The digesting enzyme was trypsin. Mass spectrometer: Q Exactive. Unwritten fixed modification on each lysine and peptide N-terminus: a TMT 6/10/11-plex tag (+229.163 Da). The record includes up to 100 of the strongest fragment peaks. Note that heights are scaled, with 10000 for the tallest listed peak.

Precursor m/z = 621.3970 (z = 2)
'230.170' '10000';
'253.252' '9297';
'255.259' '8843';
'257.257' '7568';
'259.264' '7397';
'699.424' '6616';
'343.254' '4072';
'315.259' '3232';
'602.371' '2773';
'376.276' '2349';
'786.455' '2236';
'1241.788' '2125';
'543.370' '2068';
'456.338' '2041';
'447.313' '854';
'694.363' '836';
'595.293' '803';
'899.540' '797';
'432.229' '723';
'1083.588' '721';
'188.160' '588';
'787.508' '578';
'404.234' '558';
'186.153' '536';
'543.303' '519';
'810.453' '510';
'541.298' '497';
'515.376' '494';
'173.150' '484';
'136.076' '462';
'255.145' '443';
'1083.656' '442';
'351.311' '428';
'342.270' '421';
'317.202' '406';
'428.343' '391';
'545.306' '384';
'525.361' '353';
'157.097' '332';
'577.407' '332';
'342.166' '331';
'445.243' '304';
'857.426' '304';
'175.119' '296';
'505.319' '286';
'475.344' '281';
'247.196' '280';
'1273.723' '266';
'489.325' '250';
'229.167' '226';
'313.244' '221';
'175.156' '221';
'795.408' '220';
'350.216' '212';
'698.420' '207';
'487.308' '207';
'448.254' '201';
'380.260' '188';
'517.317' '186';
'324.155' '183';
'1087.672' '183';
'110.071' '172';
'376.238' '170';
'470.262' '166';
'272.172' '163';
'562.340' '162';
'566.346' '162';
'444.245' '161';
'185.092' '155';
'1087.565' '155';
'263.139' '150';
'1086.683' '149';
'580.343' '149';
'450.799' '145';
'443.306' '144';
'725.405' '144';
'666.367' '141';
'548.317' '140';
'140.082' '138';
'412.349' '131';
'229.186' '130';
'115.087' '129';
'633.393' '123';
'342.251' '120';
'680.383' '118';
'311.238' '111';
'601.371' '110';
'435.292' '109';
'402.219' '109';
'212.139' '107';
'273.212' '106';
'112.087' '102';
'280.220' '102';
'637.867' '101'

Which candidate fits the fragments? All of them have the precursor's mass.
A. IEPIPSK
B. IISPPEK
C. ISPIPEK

Answer: B
b and y ions matched: 3 for A, 10 for B and 5 for C.

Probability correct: 99%
Annotation: 376.276 [y1] | 505.319 [y2] | 602.371 [y3] | 699.424 [y4] | 350.216 [y4^2] | 786.455 [y5] | 899.540 [y6] | 343.254 [b1] | 456.338 [b2] | 543.370 [b3] | 487.308 [y2-18] | 525.361 [b3-18] | 315.259 [a1] | 428.343 [a2] | 515.376 [a3] | 1241.788 [precursor] | 324.155 [internal PPE] | 230.170 [intact tag]
Further peaks fit a co-eluting peptide: SDYVYLPR, charge 2, m/z 621.34; its peaks: 175.119 [y1] | 272.172 [y2] | 432.229 [b2] | 548.317 [y4] | 595.293 [b3] | 694.363 [b4] | 810.453 [y6] | 857.426 [b5]